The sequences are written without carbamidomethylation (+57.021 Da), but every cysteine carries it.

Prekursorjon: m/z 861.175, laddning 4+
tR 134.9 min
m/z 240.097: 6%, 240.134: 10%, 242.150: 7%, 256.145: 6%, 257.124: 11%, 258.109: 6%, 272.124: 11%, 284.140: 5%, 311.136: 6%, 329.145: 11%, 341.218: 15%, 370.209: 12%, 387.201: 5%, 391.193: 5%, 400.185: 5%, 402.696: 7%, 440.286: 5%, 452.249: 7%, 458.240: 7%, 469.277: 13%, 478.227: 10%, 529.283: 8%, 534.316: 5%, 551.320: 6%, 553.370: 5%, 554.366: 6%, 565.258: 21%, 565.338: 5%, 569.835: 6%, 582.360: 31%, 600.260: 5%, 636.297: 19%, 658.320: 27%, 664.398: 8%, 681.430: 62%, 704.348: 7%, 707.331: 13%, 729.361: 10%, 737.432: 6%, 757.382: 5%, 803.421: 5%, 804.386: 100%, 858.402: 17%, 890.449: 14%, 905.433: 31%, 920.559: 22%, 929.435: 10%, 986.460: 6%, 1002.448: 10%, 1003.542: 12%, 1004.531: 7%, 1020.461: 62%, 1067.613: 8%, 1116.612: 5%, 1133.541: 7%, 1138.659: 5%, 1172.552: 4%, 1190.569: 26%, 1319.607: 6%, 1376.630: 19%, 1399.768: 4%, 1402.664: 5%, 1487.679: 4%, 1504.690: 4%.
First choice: VLQQLVPAAFAAEAEAGAAEQGEGIDTPAASSSER (prob. 99%)
Mods: none | Formula: C146H233N41O55 | Calculated mass: 3440.6696 Da | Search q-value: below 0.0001 | Protein match: Uncharacterized protein (LtaPh_0200400, A0A640K8F8) | Location: 1036-1070 | Residues whose order the peaks leave open: V1-Q3, P7-A9, F10-A11, A12-E20, S33-R35
Labelled peaks:
m/z 240.097: 6% <internal EQ-H2O>, 240.134: 10% <internal PAA>, 242.150: 7% <internal LQ>, 256.145: 6% <?>, 257.124: 11% <internal QQ>, 258.109: 6% <internal EQ>, 272.124: 11% <internal AAE>, 284.140: 5% <?>, 311.136: 6% <internal AEQ-H2O>, 329.145: 11% <internal AEQ>, 341.218: 15% <b3>, 370.209: 12% <internal LQQ>, 387.201: 5% <internal PAAF>, 391.193: 5% <y3>, 400.185: 5% <internal AAEQ>, 402.696: 7% <y8++>, 440.286: 5% <?>, 452.249: 7% <b4-NH3>, 458.240: 7% <internal PAAFA>, 469.277: 13% <b4>, 478.227: 10% <y4>, 529.283: 8% <?>, 534.316: 5% <?>, 551.320: 6% <?>, 553.370: 5% <?>, 554.366: 6% <a5>, 565.258: 21% <y5>, 565.338: 5% <b5-NH3>, 569.835: 6% <?>, 582.360: 31% <b5>, 600.260: 5% <?>, 636.297: 19% <y6>, 658.320: 27% <?>, 664.398: 8% <b6-NH3>, 681.430: 62% <b6>, 704.348: 7% <?>, 707.331: 13% <y7>, 729.361: 10% <?>, 737.432: 6% <?>, 757.382: 5% <?>, 803.421: 5% <?>, 804.386: 100% <y8>, 858.402: 17% <?>, 890.449: 14% <?>, 905.433: 31% <y9>, 920.559: 22% <b9>, 929.435: 10% <?>, 986.460: 6% <?>, 1002.448: 10% <y10-H2O>, 1003.542: 12% <?>, 1004.531: 7% <?>, 1020.461: 62% <y10>, 1067.613: 8% <?>, 1116.612: 5% <?>, 1133.541: 7% <y11>, 1138.659: 5% <b11>, 1172.552: 4% <y12-H2O>, 1190.569: 26% <y12>, 1319.607: 6% <y13>, 1376.630: 19% <y14>, 1399.768: 4% <?>, 1402.664: 5% <?>, 1487.679: 4% <?>, 1504.690: 4% <y15>.
Likely co-fragmented peptide: GNRTDSKDTAADAVPLLETSPWLLSVCQAGIR, charge 4, m/z 861.19; its peaks: y6 704.35, y7 803.42, y8 890.45, y9 1003.54, b14 1402.66

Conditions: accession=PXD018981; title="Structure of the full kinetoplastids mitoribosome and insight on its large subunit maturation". Species in the dataset: Leishmania tarentolae and Trypanosoma cruzi cruzi. Peptides were produced with trypsin as the protease. Fragment spectra were generated by HCD and measured on Q Exactive.